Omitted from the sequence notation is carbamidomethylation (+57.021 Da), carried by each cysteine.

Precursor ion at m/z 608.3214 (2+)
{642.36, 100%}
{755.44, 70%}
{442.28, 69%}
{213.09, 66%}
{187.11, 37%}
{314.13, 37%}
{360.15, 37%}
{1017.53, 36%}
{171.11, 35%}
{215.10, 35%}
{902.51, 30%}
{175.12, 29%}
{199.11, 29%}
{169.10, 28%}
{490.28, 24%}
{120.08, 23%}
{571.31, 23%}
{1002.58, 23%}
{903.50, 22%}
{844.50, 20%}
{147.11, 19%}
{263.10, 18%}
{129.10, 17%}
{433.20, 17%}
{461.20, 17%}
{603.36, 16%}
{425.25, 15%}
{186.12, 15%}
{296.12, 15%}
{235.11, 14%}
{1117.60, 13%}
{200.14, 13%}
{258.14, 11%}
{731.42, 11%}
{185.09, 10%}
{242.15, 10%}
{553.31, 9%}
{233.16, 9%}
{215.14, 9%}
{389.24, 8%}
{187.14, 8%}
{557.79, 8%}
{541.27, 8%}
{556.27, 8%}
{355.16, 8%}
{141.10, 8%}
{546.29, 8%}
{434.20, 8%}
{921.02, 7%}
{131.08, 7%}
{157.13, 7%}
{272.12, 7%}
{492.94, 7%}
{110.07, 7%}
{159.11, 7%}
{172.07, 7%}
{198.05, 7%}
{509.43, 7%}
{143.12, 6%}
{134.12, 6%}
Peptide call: TPDFLAEPVAR, near certain, 99%
PTMs: none
Chemical formula: C55H86N14O17
Monoisotopic mass: 1214.6295 Da
Precursor mass error: -1.1 ppm
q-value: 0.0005
Order not fixed by the main ion series: P8-A10
Labelled peaks: F immonium (120.08) | a2 (171.11) | y1 (175.12) | int. PD-CO (185.09) | b2 (199.11) | int. PD (213.09) | int. DF-CO (235.11) | int. DF (263.10) | b3-H2O (296.12) | b3 (314.13) | int. PDF (360.15) | y4-NH3 (425.25) | a4 (433.20) | y4 (442.28) | b4 (461.20) | y5-H2O (553.31) | b5-H2O (556.27) | y10++ (557.79) | y5 (571.31) | y6 (642.36) | y7 (755.44) | y8 (902.51) | y9 (1017.53)

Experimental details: The protease used was trypsin. Spectra were recorded on Q Exactive using HCD fragmentation.